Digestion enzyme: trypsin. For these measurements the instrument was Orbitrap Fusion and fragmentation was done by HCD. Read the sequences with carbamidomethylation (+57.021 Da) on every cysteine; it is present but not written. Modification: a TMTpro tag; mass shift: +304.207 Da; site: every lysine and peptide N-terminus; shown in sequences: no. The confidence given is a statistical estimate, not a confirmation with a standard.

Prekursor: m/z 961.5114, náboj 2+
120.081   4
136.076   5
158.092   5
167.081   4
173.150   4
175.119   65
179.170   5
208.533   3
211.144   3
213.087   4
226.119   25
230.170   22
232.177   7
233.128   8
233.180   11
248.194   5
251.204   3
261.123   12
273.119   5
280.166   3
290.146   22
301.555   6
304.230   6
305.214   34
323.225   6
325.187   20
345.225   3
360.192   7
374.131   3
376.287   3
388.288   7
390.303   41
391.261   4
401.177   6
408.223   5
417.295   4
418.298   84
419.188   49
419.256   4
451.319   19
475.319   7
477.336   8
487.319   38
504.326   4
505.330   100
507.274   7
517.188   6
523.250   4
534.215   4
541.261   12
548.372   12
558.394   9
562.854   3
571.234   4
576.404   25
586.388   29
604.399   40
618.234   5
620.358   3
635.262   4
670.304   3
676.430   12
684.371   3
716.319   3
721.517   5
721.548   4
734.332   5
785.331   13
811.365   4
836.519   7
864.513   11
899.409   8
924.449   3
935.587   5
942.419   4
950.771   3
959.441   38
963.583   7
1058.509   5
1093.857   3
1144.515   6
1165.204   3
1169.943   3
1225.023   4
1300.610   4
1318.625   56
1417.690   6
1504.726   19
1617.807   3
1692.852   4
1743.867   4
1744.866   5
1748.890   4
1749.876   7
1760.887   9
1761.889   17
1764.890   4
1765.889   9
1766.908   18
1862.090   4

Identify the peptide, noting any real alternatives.
LSVPYVPQVTDEDR, secure

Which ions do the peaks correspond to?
{"136.076": "imm Y", "158.092": "y1-17", "175.119": "y1", "226.119": "internal-PQ", "233.128": "internal-PY-28", "261.123": "internal-PY", "273.119": "y2-17", "290.146": "y2", "305.214": "tag ion", "325.187": "internal-VPQ", "360.192": "internal-VPY", "390.303": "a1", "401.177": "y3-18", "418.298": "b1", "419.188": "y3", "477.336": "a2", "487.319": "b2-18", "505.330": "b2", "517.188": "y4-17", "534.215": "y4", "541.261": "internal-PQVTD", "576.404": "a3", "586.388": "b3-18", "604.399": "b3", "618.234": "y5-17", "635.262": "y5", "670.304": "internal-PQVTDE", "684.371": "internal-PYVPQV", "716.319": "y6-18", "734.332": "y6", "836.519": "a5", "864.513": "b5", "935.587": "a6", "942.419": "y8-17", "959.441": "y8", "963.583": "b6", "1058.509": "y9", "1300.610": "y11-18", "1318.625": "y11", "1417.690": "y12", "1504.726": "y13"}

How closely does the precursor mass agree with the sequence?
Error -1.8 ppm vs. calculated m/z 961.5132.

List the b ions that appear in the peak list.
b1, b2, b3, b5 and b6.

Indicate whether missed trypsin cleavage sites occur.
The peptide contains none.